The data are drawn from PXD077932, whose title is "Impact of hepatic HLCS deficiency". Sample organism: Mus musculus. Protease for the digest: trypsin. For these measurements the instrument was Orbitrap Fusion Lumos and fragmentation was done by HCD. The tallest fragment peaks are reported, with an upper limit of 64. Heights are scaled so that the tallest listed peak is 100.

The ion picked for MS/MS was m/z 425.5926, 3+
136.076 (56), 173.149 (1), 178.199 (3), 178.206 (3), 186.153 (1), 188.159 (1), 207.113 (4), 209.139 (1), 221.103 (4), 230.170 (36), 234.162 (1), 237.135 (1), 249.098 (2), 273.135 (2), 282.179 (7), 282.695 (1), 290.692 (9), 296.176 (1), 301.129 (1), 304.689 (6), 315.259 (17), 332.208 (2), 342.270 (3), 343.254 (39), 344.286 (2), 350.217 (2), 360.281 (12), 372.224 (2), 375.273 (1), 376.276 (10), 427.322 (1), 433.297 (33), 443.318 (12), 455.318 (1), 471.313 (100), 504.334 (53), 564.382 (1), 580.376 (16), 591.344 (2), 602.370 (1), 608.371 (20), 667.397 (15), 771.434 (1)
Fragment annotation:
376.28 → y1 +K[TMT6plex]
433.30 → y2 +G
504.33 → y3 +A
667.40 → y4 +Y
343.25 → b1 +[TMT6plex]-I
471.31 → b2 +Q
608.37 → b3 +H
304.69 → b3(2+)
771.43 → b4 +Y
591.34 → b3-NH3
296.18 → b3-NH3(2+)
315.26 → a1
443.32 → a2
580.38 → a3
273.14 → int. HY-CO
301.13 → int. HY
136.08 → Imm-Y
230.17 → intact tag
Putative IDs:
* [TMT6plex]-IQHYAGK[TMT6plex] (near certain)
Elemental formula: C53[13C]8H97N13[15N]2O14; Calculated mass: 1273.7549 Da; Error: +0.9 ppm; Explained intensity: 86%; From protein: Unconventional myosin-Ib (Myo1b, P46735); Residues: 512-518; Taxon: Mus musculus; Stretches of unproven order: none